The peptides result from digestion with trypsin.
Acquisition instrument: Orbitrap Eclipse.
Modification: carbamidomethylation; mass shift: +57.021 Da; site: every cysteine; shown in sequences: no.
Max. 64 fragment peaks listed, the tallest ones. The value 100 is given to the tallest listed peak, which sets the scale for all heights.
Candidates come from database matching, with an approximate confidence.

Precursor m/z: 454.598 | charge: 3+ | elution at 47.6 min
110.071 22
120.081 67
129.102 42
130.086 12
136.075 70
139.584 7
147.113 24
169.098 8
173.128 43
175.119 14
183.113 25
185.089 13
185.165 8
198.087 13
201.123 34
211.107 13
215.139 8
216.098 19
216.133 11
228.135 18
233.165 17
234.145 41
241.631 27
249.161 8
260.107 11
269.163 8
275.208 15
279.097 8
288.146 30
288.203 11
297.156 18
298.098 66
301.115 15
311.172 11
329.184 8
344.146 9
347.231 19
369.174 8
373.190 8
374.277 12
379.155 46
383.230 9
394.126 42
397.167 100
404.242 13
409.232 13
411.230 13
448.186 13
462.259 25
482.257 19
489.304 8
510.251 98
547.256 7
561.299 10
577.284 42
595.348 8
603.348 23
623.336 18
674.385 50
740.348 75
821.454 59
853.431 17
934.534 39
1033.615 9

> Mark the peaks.
  120.081 Imm-F
  129.102 y(1)-H2O
  130.086 y(1)-NH3
  147.113 y(1)
  211.107 b(2)-NH3
  228.135 b(2)
  275.208 y(2)
  301.115 int AND
  311.172 b(3)-H2O
  329.184 b(3)
  374.277 y(3)
  411.230 y(7)(2+)
  448.186 int FAND
  489.304 y(4)
  603.348 y(5)
  674.385 y(6)
  821.454 y(7)
  934.534 y(8)
  1033.615 y(9)

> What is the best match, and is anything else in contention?
1. LNTVLFANDVKK [99%]
Probably co-isolated: HCVIIYDDLSK [z=3] - y(2) 234.145, b(2) 298.098, y(3) 347.231, b(3) 397.167, y(4) 462.259, b(4) 510.251, y(5) 577.284, b(5) 623.336, y(6) 740.348, y(7) 853.431